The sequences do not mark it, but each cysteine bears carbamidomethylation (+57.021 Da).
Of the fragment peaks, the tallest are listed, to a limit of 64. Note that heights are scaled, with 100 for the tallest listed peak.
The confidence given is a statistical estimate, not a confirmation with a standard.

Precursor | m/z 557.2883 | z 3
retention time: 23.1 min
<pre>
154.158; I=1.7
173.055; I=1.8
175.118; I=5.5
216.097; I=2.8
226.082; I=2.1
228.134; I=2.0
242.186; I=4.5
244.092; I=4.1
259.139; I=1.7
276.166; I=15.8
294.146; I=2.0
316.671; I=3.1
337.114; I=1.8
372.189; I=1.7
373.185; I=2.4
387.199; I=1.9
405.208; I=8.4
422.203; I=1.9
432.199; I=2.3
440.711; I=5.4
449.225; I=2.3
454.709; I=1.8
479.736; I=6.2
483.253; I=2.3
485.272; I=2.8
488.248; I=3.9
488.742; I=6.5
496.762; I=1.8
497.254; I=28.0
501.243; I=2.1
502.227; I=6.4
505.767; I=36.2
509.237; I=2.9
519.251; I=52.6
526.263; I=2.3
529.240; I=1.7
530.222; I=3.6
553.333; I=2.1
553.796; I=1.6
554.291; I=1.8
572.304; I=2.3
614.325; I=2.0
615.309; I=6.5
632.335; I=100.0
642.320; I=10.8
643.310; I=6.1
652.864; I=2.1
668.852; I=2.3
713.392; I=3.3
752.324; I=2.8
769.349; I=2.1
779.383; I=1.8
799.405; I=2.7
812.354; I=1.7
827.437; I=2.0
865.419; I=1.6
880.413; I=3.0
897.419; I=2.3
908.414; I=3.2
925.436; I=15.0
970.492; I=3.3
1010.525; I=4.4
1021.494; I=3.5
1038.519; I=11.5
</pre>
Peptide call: LKDGASQD(-18.01)QILNETR, probability 85%; alternatively other, probability 15%
PTMs: dehydration on D8; Elemental formula: C69H116N22O26; Calculated monoisotopic mass: 1668.8431 Da; Mass error: -0.0 ppm; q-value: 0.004; Observed mass: 1668.843 Da; Residues the ladder does not order: L1-K2, D3-A5, D8-Q9
Matched peaks: 175.118: y1+; 276.166: y2+; 405.208: y3+; 519.251: y4+; 632.335: y5+; 316.671: y5++; 970.492: y8+; 242.186: b2+; 485.272: b5+; 572.304: b6+; 925.436: b9+; 1038.519: b10+; 259.139: y2-NH3+; 387.199: y3-H2O+; 501.243: y4-H2O+; 502.227: y4-NH3+; 614.325: y5-H2O+; 615.309: y5-NH3+; 554.291: b6-H2O+; 908.414: b9-NH3+; 454.709: b9-NH3++; 1021.494: b10-NH3+; 1010.525: a10+; 173.055: internal DG; 216.097: internal SQ; 226.082: internal QD(-18.01); 228.134: internal LN; 244.092: internal NE; 372.189: internal KDGA

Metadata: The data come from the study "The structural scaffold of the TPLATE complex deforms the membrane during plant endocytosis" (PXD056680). Source species: Arabidopsis thaliana. Peptides were generated by digestion with trypsin.